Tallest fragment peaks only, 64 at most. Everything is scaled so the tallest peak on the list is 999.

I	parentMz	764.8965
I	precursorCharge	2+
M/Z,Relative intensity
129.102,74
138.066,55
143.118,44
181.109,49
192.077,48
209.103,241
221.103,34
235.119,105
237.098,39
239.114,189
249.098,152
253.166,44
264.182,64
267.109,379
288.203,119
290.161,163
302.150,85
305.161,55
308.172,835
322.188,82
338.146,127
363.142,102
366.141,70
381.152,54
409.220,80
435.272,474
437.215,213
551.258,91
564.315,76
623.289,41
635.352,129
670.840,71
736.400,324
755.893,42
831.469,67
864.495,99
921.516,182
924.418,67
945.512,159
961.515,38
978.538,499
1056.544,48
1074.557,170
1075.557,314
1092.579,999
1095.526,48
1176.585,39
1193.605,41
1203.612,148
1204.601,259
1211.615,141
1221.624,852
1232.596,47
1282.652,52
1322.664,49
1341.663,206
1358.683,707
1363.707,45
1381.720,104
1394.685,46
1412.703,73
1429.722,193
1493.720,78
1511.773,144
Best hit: VAHENGGKTAEIRF
Confidence: 0.99
PTMs: none | Elemental formula: C66H105N21O21 | Theoretical neutral mass: 1527.7794 Da | Precursor error: -0.6 ppm | Cleavages seen: 13 of 13 | Source protein: Lupus La protein (ssb-1, O01806) | Position in protein: 260-273 | Organism: Caenorhabditis elegans | Neutral mass: 1527.778 Da
What each peak is: 143.118 a2+, 181.109 int. AH-CO, 209.103 int. AH, 239.114 int. HE-CO, 249.098 int. HE-H2O, 267.109 int. HE, 290.161 b3-H2O+, 305.161 y2-NH3+, 308.172 b3+, 322.188 y2+, 338.146 int. AHE, 363.142 int. HEN-H2O, 381.152 int. HEN, 409.220 a4+, 435.272 y3+, 437.215 b4+, 551.258 b5+, 564.315 y4+, 635.352 y5+, 670.840 y12-H2O++, 736.400 y6+, 755.893 parent-H2O++, 864.495 y7+, 921.516 y8+, 961.515 y9-NH3+, 978.538 y9+, 1075.557 y10-NH3+, 1092.579 y10+, 1203.612 y11-H2O+, 1204.601 y11-NH3+, 1221.624 y11+, 1341.663 y12-NH3+, 1358.683 y12+, 1363.707 b13+, 1412.703 y13-NH3+, 1429.722 y13+

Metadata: The material is from Caenorhabditis elegans. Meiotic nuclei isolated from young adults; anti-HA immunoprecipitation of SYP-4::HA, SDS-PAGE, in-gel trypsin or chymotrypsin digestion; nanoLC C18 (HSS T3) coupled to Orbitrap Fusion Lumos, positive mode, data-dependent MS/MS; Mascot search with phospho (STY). Sample details: strain: syp-4::ha(ie29); gfp::cosa-1(meIs8); genotype: HA-tagged SYP-4, GFP-tagged COSA-1; material: meiotic nuclei from germline; time: young adult (48 hours after L1); medium: peptone-enriched nematode growth medium with E. coli OP50; treatment: bait: anti-HA antibody (SYP-4::HA); extract: anti-HA immunoprecipitation, in-gel digestion. Digestion protease: chymotrypsin.